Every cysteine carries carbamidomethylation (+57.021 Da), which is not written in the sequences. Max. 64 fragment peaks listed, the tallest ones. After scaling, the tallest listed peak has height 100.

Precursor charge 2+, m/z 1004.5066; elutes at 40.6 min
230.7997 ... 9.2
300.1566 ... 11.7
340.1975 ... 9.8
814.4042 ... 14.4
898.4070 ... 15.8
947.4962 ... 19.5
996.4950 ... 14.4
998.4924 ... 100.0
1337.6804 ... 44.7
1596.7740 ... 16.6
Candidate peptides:
- DALLGSNPNKPSPPSSPSSR | 60%
Measured neutral mass: 2006.999 Da
Identified fragments: 300.1566 b3, 340.1975 int. PNK, 814.4042 y8, 998.4924 y10, 1337.6804 y13

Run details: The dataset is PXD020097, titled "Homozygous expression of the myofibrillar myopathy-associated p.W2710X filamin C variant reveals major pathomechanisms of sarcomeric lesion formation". Sampled organism(s): Mus musculus. Experimental condition: material: soleus muscle fiber sarcoplasm, laser-microdissected; extract: tryptic digest. Proteolysis was carried out with trypsin. Spectra from Q Exactive.